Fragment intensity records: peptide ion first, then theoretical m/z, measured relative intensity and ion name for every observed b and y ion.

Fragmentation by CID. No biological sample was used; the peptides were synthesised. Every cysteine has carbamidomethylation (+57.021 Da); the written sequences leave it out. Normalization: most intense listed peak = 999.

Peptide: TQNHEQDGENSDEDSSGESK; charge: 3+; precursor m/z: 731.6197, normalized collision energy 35
230.1135, 38 "b2"
234.1448, 170 "y2"
363.1874, 38 "y3"
369.6619, 19 "b6 2+"
420.2089, 170 "y4"
427.1754, 75 "b7 2+"
455.6861, 57 "b8 2+"
477.1884, 38 "y9 2+"
481.2154, 57 "b4"
507.2409, 264 "y5"
520.7043, 434 "y10 2+"
577.7258, 848 "y11 2+"
594.2729, 528 "y6"
610.2579, 94 "b5"
620.7449, 716 "b11 2+"
642.2471, 38 "y12 2+"
670.7579, 189 "y13 2+"
678.2584, 754 "b12 2+"
709.2999, 905 "y7"
738.3165, 170 "b6"
742.7797, 113 "b13 2+"
792.3006, 113 "y15 2+"
800.2932, 471 "b14 2+"
838.3425, 659 "y8"
843.8091, 226 "b15 2+"
853.3435, 320 "b7"
887.3251, 94 "b16 2+"
910.3649, 132 "b8"
915.8359, 75 "b17 2+"
925.3514, 38 "y17 2+"
953.3694, 999 "y9"
980.3572, 603 "b18 2+"
982.3729, 170 "y18 2+"
1023.8732, 94 "b19 2+"
1039.4076, 679 "b9"
1040.4015, 811 "y10"
1153.4504, 75 "b10"
1154.4443, 396 "y11"
1340.5084, 19 "y13"
1355.5094, 19 "b12"

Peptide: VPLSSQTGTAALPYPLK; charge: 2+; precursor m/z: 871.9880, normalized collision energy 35
260.1969, 10 "y2"
310.2125, 30 "b3"
357.2496, 340 "y3"
397.2445, 30 "b4"
484.2766, 30 "b5"
520.3130, 60 "y4"
612.3351, 130 "b6"
617.3657, 999 "y5"
630.3533, 10 "y12 2+"
673.8694, 10 "y13 2+"
713.3828, 90 "b7"
717.3854, 10 "y14 2+"
730.4498, 280 "y6"
770.4043, 40 "b8"
773.9274, 60 "y15 2+"
801.4869, 230 "y7"
822.4538, 609 "y16 2+"
942.4891, 70 "b10"
973.5717, 140 "y9"
1013.5262, 150 "b11"
1030.5931, 539 "y10"
1126.6102, 390 "b12"
1131.6409, 509 "y11"
1223.6631, 20 "b13"
1259.6995, 200 "y12"
1346.7314, 260 "y13"
1386.7263, 240 "b14"
1433.7634, 330 "y14"
1546.8475, 140 "y15"
1596.8632, 40 "b16"
1643.9003, 20 "y16"

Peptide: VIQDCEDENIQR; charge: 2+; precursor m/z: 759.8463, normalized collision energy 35
303.1775, 180 "y2"
341.2183, 70 "b3"
387.6907, 20 "y6 2+"
416.2616, 110 "y3"
456.2453, 50 "b4"
530.3045, 260 "y4"
532.2273, 10 "y8 2+"
616.2759, 50 "b5"
653.7700, 999 "y10 2+"
659.3471, 140 "y5"
710.3121, 110 "y11 2+"
745.3185, 80 "b6"
774.3741, 200 "y6"
860.3455, 90 "b7"
903.4166, 180 "y7"
989.3881, 160 "b8"
1063.4473, 250 "y8"
1103.4310, 80 "b9"
1178.4742, 500 "y9"
1216.5150, 260 "b10"
1306.5328, 130 "y10"
1344.5736, 140 "b11"

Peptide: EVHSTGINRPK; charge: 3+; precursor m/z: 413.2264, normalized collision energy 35
400.2667, 200 "y3"
436.7511, 599 "y8 2+"
505.2805, 999 "y9 2+"
514.3096, 599 "y4"

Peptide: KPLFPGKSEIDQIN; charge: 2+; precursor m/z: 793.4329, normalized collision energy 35
226.1550, 40 "b2"
246.1448, 10 "y2"
339.2391, 80 "b3"
374.2034, 60 "y3"
473.7456, 10 "y8 2+"
486.3075, 619 "b4"
489.2303, 30 "y4"
502.2564, 10 "y9 2+"
549.3213, 40 "b10 2+"
550.7828, 30 "y10 2+"
583.3602, 40 "b5"
602.3144, 40 "y5"
606.8348, 130 "b11 2+"
624.3170, 30 "y11 2+"
640.3817, 70 "b6"
670.8641, 390 "b12 2+"
680.8590, 30 "y12 2+"
727.4061, 999 "b13 2+"
729.3854, 240 "y13 2+"
731.3570, 80 "y6"
768.4767, 170 "b7"
818.3890, 50 "y7"
855.5087, 130 "b8"
946.4840, 20 "y8"
984.5513, 100 "b9"
1003.5055, 40 "y9"
1097.6354, 230 "b10"
1100.5582, 430 "y10"
1212.6624, 260 "b11"
1247.6266, 140 "y11"
1340.7208, 60 "b12"
1360.7107, 50 "y12"
1457.7634, 40 "y13"

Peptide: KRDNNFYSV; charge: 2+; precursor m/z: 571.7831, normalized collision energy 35
205.1183, 198 "y2"
285.2033, 55 "b2"
368.1816, 110 "y3"
388.1959, 88 "b6 2+"
400.2303, 220 "b3"
469.7276, 999 "b7 2+"
513.2436, 867 "b8 2+"
514.2732, 44 "b4"
515.2500, 55 "y4"
628.3162, 176 "b5"
629.2930, 55 "y5"
743.3359, 44 "y6"
775.3846, 417 "b6"
938.4479, 505 "b7"
1014.4639, 33 "y8"
1025.4799, 22 "b8"

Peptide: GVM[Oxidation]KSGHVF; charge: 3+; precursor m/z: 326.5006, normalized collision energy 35
157.0972, 130 "b2"
166.0863, 30 "y1"
260.1334, 10 "b5 2+"
265.1547, 40 "y2"
337.6847, 20 "y6 2+"
357.1736, 30 "b7 2+"
402.2136, 140 "y3"
406.7078, 60 "b8 2+"
411.2024, 999 "y7 2+"
459.2350, 20 "y4"
460.7366, 10 "y8 2+"
546.2671, 20 "y5"